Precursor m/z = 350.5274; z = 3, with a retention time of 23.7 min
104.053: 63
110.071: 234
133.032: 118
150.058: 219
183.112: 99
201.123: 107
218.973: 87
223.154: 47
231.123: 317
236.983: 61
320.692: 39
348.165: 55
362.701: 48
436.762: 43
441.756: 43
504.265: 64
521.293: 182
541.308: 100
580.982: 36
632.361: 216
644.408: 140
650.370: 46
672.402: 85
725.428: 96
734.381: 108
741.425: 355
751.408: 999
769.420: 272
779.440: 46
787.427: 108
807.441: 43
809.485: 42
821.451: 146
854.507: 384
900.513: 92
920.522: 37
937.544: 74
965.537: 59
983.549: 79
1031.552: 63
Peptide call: EVHRKHIM
Posterior probability: 99%
Formula: C45H76N16O11S
Monoisotopic mass: 1048.5600 Da
Precursor mass error: +0.3 ppm
Intensity explained: 31%
Bond coverage: 5 of 7
From protein: Large ribosomal subunit protein uL18 (RPL5, P46777)
Residues: 193-200
Species: Homo sapiens
Neutral mass: 1048.560 Da
Peaks accounted for: imm. M (104.053), imm. H (110.071), y1 (150.058), a2 (201.123), b3-H2O (348.165), b7-H2O^2 (441.756), b4-H2O (504.265), b5-H2O (632.361), b5 (650.370), b6-H2O (769.420), b6 (787.427), y6 (821.451), b7 (900.513), y7 (920.522)

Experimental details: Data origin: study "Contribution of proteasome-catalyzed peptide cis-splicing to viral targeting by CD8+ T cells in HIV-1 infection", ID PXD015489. Material from Homo sapiens was analysed. Conditions of this sample: strain: C8166; material: T cell line cells; treatment: uninfected; extract: HLA class I-bound peptides (W6/32 immunoprecipitation). No protease was used to prepare these peptides. Analysis was carried out on Orbitrap Fusion Lumos.